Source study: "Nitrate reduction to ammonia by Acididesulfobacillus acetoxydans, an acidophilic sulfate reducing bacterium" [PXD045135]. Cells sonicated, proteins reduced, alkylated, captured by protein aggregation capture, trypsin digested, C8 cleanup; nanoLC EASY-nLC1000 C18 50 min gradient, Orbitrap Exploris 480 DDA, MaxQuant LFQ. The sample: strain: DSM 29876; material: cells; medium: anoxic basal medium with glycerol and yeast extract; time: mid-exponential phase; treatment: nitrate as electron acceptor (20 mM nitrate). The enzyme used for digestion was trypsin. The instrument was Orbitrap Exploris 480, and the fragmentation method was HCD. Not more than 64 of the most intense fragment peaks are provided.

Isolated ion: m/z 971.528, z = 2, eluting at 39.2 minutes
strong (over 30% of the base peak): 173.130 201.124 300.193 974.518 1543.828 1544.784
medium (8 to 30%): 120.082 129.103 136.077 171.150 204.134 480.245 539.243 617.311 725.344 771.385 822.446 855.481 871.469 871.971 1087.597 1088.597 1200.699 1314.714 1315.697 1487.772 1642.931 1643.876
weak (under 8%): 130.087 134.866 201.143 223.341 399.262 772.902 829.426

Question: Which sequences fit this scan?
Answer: TVVVGGDNLLPFLHFEGK, very high, 99%

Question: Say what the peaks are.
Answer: 120.082 = F immonium | 129.103 = y1-H2O | 130.087 = y1-NH3 | 173.130 = a2 | 201.124 = b2 | 204.134 = y2 | 300.193 = b3 | 399.262 = b4 | 480.245 = y4 | 617.311 = y5 | 725.344 = b8-NH3 | 771.385 = int. PFLHFE | 871.469 = y16++ | 871.971 = y16++ iso1 | 974.518 = y8 | 1087.597 = y9 | 1088.597 = y9 iso1 | 1200.699 = y10 | 1314.714 = y11

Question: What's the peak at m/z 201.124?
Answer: Identity of m/z 201.124: b2 - the first 2 residues (TV), charge 1+.

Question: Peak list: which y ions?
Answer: y2, y4, y5, y8, y9, y10, y11 and y16.